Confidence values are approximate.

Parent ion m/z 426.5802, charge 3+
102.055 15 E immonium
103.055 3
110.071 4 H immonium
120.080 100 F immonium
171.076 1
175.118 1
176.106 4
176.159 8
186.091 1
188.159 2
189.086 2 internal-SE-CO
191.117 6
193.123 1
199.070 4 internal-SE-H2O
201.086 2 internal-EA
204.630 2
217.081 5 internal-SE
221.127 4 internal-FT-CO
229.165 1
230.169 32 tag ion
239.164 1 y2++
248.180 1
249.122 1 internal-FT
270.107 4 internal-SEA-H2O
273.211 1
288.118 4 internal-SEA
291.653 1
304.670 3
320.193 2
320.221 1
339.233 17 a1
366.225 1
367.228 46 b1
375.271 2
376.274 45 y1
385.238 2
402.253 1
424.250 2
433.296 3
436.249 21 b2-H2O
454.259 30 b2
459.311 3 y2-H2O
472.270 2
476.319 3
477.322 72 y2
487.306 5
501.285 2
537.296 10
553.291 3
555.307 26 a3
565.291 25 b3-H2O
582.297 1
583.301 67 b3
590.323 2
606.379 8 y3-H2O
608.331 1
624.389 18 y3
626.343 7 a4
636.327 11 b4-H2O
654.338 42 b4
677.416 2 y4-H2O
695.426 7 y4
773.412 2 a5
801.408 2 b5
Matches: {"[TMT6plex]-HSEAFTK[TMT6plex]": "almost certain, 99%"}
Mods: a TMT 6/10/11-plex tag on the N-terminus and a TMT 6/10/11-plex tag on K7; Chemical formula: C52[13C]8H94N12[15N]2O16; Precursor mass error: +0.5 ppm; Share of listed intensity explained: 89%; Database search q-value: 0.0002; Observed mass: 1276.719 Da

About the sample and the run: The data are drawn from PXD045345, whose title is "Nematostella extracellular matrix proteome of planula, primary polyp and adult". The sample is from Nematostella vectensis. Experimental condition: material: decellularized mesoglea (extracellular matrix). The protease used was trypsin. Mass spectrometer used: Q Exactive.